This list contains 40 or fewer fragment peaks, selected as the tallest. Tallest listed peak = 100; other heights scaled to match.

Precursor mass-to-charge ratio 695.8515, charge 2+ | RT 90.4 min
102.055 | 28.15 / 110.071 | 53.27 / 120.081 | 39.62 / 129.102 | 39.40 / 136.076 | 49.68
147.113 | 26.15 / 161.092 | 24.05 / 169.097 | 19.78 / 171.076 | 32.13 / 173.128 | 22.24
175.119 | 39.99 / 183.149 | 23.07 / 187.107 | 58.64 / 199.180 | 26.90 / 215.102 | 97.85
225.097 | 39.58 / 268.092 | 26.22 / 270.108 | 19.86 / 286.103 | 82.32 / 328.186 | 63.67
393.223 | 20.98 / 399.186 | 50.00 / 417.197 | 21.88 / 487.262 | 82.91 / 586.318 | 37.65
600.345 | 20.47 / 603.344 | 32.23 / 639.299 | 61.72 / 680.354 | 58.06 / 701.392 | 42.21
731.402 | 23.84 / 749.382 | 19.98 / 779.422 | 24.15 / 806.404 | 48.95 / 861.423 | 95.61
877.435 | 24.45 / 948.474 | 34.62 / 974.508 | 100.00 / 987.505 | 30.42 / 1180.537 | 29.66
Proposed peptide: N[Deamidated]TSIIC[Carbamidomethyl]TIGPASR, firm, 98%
Elemental formula: C57H99N17O21S
Precursor error: -2.7 ppm
Matched intensity: 32%
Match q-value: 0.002
Protein match: Pyruvate kinase (pklr, A0A8C4E580)
Protein positions: 161-173
Observed mass: 1389.688 Da
Stretches of unproven order: N1-I4, G9-S12
Peak identities:
m/z 974.508: y9
m/z 861.423: y8
m/z 487.262: y5
m/z 286.103: b3-H2O
m/z 399.186: b4-H2O
m/z 701.392: y7
m/z 175.119: y1
m/z 417.197: b4
m/z 600.345: y6

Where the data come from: Derived from Dicentrarchus labrax. Experimental condition: material: liver; time: 85 days of feeding. Enzyme used for proteolysis: trypsin. MS instrument: Q Exactive.